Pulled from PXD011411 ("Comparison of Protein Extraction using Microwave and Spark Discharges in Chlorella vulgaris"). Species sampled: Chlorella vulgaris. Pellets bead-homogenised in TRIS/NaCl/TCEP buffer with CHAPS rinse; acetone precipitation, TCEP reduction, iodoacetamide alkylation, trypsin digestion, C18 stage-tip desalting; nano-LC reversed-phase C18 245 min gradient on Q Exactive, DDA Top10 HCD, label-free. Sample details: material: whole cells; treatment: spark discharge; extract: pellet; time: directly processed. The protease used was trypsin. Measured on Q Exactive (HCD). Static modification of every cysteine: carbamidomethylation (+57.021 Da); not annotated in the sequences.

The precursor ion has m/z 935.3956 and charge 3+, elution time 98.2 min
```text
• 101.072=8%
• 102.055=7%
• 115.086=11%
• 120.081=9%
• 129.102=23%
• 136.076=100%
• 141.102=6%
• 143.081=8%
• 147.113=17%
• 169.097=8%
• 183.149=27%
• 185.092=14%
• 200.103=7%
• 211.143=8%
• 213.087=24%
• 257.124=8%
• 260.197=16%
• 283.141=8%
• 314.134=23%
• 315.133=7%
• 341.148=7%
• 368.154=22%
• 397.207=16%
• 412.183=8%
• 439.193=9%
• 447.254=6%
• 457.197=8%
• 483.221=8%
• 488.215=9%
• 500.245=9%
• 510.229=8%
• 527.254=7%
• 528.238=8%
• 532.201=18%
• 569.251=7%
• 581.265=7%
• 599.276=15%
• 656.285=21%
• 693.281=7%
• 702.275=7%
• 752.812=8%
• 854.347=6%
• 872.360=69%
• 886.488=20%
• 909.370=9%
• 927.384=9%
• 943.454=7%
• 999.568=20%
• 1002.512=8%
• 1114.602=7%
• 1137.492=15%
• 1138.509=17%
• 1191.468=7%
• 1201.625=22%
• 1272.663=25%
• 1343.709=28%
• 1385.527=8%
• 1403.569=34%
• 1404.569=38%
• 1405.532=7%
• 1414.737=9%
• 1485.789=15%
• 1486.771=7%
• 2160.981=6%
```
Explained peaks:
147.113: y1 +K
397.207: y3 +SY
569.251: y5 +GD
656.285: y6 +S
872.360: y8 +SE
1191.468: y10 +TW[+31.9898]
1403.569: y12 +PD
702.275: y12++
752.812: y13++ +T
927.384: b9
129.102: y1-H2O
854.347: y8-H2O
1385.527: y12-H2O
693.281: y12-H2O++
488.215: b5-NH3
909.370: b9-H2O
314.134: int. TPD
532.201: int. PDTW[+31.9898]
102.055: imm. E
136.076: imm. Y
1404.569: y12 isotope
Sequence: YGANVDGYSPIYTPDTW[+31.9898]SESGDSYK (prob. 40%); another sequence or form (prob. 60%)